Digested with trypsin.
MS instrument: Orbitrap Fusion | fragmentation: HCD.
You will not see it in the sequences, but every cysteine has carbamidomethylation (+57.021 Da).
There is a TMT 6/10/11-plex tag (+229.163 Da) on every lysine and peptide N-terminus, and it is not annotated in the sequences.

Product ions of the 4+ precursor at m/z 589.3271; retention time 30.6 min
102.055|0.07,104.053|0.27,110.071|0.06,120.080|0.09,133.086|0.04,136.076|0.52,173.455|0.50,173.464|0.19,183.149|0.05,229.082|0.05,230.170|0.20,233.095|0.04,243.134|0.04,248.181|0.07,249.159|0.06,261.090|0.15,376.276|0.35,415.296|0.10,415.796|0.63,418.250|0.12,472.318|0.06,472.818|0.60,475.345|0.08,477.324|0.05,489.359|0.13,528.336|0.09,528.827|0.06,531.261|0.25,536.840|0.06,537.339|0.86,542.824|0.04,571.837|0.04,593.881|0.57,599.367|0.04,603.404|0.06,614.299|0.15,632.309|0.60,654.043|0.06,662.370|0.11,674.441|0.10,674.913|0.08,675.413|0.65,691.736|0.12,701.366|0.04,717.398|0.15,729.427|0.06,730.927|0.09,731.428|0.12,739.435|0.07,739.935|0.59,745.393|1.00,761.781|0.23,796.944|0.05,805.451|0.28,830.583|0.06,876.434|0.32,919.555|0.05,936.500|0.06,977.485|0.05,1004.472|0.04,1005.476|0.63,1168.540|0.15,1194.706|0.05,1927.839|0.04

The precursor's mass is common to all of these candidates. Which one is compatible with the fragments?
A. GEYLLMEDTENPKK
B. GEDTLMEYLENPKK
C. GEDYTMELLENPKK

The peptide is GEDTLMEYLENPKK (B). The matched b and y ions number 7 for A, 15 for B and 8 for C.

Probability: 99%
Assignments:
- immonium E, 102.055
- immonium M, 104.053
- immonium Y, 136.076
- intact tag, 230.170
- ME-CO internal, 233.095
- LE internal, 243.134
- ME internal, 261.090
- y1, 376.276
- y3^2, 415.796
- y4^2, 472.818
- y5-H2O^2, 528.336
- y5-NH3^2, 528.827
- b3, 531.261
- y5^2, 537.339
- y6^2, 593.881
- b4-H2O, 614.299
- b4, 632.309
- y7^2, 675.413
- a5, 717.398
- y8-H2O^2, 730.927
- y8-NH3^2, 731.428
- y8^2, 739.935
- b5, 745.393
- y9-NH3^2, 796.944
- y9^2, 805.451
- y3, 830.583
- b6, 876.434
- a7, 977.485
- b7, 1005.476
- b8, 1168.540